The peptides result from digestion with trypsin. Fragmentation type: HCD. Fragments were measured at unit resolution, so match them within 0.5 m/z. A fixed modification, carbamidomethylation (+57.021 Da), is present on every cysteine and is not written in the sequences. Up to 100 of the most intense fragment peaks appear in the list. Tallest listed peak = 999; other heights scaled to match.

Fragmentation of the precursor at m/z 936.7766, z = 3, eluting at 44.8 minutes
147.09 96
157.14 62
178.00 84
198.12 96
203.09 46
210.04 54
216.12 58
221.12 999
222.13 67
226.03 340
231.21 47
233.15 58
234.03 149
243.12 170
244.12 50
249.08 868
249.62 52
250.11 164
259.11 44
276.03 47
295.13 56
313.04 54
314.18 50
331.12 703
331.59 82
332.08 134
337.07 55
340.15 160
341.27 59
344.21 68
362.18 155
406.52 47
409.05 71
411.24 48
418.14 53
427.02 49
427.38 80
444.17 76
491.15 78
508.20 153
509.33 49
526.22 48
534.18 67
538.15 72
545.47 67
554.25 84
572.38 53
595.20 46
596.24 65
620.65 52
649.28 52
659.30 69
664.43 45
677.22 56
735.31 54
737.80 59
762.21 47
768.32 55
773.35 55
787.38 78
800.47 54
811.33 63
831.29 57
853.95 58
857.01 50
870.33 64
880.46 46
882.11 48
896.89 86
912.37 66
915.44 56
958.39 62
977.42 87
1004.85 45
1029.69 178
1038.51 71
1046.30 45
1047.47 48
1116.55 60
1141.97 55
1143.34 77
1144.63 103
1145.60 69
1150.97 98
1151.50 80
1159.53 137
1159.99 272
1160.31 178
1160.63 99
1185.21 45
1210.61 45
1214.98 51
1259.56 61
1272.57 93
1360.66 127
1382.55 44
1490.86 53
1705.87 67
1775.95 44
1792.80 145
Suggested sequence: TFLEPQNSVSSEETDDNKQNTLPSK (confident)
Molecular formula: C117H186N32O48; Precursor mass error: -0.6 ppm; Intensity explained: 46%; Cleavages seen: 16 of 24; Stretches of unproven order: T1-F2, P5-V9, S11-E13, N20-T21
Assigned peaks: {"y1 +K": 147.09, "y2 +S": 234.03, "y3 +P": 331.12, "y4 +L": 444.17, "y6 +NT": 659.30, "y7 +Q": 787.38, "y8 +K": 915.44, "y9 +N": 1029.69, "y10 +D": 1144.63, "y11 +D": 1259.56, "y12 +T": 1360.66, "y15 +SEE": 1705.87, "y16 +S": 1792.80, "y16(2+)": 896.89, "y21(2+)": 1159.99, "b2 +TF": 249.08, "b3 +L": 362.18, "b4 +E": 491.15, "y2-18": 216.12, "b3-18": 344.21, "a2": 221.12, "y21-17(2+) or y21-18(2+)": 1150.97, "y10+i": 1145.60}